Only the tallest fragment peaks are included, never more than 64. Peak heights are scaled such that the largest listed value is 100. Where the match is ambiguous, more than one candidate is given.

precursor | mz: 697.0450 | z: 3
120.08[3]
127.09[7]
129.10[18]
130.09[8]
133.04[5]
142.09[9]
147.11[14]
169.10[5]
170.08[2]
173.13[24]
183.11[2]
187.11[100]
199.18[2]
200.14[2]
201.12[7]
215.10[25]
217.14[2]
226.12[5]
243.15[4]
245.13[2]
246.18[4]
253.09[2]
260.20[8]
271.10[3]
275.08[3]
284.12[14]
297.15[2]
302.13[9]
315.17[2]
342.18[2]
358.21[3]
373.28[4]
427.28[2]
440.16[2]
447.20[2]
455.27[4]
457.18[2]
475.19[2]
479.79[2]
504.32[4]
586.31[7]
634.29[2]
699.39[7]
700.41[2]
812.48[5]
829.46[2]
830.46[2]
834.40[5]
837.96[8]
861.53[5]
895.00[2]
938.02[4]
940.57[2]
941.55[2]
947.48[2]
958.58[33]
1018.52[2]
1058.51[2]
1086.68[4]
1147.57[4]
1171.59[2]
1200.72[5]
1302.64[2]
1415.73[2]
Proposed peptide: DVSLGGC[Carbamidomethyl]SLNKPPFLMLLK [99%]
Mods: carbamidomethylation on C7
Calculated monoisotopic mass: 2088.1112 Da
Matched intensity: 81%
Protein: Laminin subunit alpha-3 (LAMA3, Q16787)
Protein positions: 2921-2939
Precursor neutral mass: 2088.113 Da
Order taken from the database: D1-V2, G5-L9, P13-L15
Peak identities:
120.08[3] (Imm-F)
127.09[7] (?)
129.10[18] (y1-H2O)
130.09[8] (y1-NH3)
133.04[5] (Imm-C(cam))
142.09[9] (?)
147.11[14] (y1)
169.10[5] (?)
170.08[2] (?)
173.13[24] (int. SL-CO)
183.11[2] (int. SL-H2O)
187.11[100] (a2)
199.18[2] (?)
200.14[2] (?)
201.12[7] (int. SL)
215.10[25] (b2)
217.14[2] (int. PF-CO)
226.12[5] (?)
243.15[4] (int. NK)
245.13[2] (int. PF)
246.18[4] (?)
253.09[2] (?)
260.20[8] (y2)
271.10[3] (?)
275.08[3] (int. GGC[Carbamidomethyl])
284.12[14] (b3-H2O)
297.15[2] (int. SLN-H2O)
302.13[9] (b3)
315.17[2] (int. SLN)
342.18[2] (int. PPF)
358.21[3] (int. PFL)
373.28[4] (y3)
427.28[2] (?)
440.16[2] (?)
447.20[2] (?)
455.27[4] (int. PPFL)
457.18[2] (?)
475.19[2] (int. C[Carbamidomethyl]SLN)
479.79[2] (y8²⁺)
504.32[4] (y4)
586.31[7] (int. PPFLM)
634.29[2] (?)
699.39[7] (int. PPFLML)
700.41[2] (?)
812.48[5] (?)
829.46[2] (?)
830.46[2] (?)
834.40[5] (?)
837.96[8] (y15²⁺)
861.53[5] (y7)
895.00[2] (?)
938.02[4] (y17²⁺)
940.57[2] (?)
941.55[2] (y8-NH3)
947.48[2] (?)
958.58[33] (y8)
1018.52[2] (?)
1058.51[2] (?)
1086.68[4] (y9)
1147.57[4] (?)
1171.59[2] (?)
1200.72[5] (y10)
1302.64[2] (?)
1415.73[2] (?)

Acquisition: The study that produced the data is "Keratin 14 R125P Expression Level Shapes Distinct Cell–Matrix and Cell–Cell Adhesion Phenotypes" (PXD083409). The origin of the sample is Homo sapiens. Recorded for this sample: material: integrin adhesion complexes from keratinocytes; time: 72 h culture; extract: DTBP-crosslinked integrin adhesion complex isolation, in-gel trypsin digestion. The proteins underwent trypsin digestion. Run on Q Exactive HF.